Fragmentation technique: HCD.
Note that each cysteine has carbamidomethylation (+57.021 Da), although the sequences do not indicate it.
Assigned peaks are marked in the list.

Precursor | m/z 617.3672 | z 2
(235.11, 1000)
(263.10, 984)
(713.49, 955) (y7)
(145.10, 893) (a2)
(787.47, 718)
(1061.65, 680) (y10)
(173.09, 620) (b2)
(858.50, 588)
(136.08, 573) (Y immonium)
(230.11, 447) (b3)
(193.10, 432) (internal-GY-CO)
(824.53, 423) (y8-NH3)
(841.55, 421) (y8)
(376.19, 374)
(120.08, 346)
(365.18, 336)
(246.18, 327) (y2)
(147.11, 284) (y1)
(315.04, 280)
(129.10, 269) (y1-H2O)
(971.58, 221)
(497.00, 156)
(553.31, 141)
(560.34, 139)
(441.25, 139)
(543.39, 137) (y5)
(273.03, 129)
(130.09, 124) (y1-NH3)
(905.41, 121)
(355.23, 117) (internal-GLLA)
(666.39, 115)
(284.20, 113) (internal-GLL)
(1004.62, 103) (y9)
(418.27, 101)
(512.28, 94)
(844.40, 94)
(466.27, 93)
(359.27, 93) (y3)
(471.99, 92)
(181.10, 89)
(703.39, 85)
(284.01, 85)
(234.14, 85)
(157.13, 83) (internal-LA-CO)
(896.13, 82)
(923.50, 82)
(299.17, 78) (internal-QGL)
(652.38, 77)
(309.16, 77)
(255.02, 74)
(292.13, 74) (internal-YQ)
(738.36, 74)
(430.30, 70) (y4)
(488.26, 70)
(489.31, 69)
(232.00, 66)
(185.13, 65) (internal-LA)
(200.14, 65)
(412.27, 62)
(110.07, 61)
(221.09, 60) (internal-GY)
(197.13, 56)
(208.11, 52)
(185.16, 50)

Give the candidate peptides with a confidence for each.
TAGYQGLLAIVK (0.99)